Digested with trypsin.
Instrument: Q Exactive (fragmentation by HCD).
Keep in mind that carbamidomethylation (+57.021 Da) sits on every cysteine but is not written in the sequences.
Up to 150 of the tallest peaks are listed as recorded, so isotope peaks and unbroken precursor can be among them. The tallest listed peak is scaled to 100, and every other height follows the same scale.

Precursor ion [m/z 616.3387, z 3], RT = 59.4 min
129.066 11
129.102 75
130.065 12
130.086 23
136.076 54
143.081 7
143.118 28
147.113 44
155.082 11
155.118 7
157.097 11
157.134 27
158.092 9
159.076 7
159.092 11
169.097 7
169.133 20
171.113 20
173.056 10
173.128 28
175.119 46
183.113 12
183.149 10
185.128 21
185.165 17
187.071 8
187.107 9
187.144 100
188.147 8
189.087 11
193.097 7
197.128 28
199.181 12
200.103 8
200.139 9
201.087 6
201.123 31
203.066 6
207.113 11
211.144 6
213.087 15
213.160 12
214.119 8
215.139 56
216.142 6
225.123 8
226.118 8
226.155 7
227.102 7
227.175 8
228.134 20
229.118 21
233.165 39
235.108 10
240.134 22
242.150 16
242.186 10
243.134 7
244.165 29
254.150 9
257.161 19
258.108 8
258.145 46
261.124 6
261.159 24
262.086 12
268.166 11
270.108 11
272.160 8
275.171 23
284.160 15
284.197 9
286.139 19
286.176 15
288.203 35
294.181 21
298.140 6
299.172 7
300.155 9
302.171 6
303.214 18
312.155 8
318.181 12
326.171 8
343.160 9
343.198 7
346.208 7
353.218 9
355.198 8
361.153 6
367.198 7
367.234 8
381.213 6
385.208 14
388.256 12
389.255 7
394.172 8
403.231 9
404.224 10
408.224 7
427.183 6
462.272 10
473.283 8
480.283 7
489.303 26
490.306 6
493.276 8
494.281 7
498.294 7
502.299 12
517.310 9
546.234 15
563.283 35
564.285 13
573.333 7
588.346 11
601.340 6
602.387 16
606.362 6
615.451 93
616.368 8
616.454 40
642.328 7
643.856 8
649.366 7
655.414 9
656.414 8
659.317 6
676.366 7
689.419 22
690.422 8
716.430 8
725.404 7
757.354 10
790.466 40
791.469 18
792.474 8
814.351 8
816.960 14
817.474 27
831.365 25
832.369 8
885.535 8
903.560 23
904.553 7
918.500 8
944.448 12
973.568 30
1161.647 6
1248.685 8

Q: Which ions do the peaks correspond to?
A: y1 (147.11), y2 (275.17), y3 (388.26), y4 (489.30), y5 (602.39), y6 (689.42), y7 (790.47), b2 (173.06), b3 (286.14), b4 (343.16), b9 (831.37), b10 (944.45), y1-H2O (129.10), y1-NH3 (130.09), y2-H2O (257.16), y8-H2O (885.54), a3 (258.15), internal GIG (228.13), internal GGM(+15.99) (262.09), internal LTS-H2O (284.16), internal NAL (299.17), internal LTS (302.17), internal TIQ (343.20), internal M(+15.99)VN (361.15), y4 isotope (490.31), y6 isotope (690.42), y7 isotope (791.47), y7 2nd isotope (792.47), b9 isotope (832.37)

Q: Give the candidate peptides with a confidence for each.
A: DGIGGM(+15.99)VNALLTSITIQK
Confidence in the match: 0.99
Next best: -

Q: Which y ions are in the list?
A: y1, y2, y3, y4, y5, y6 and y7.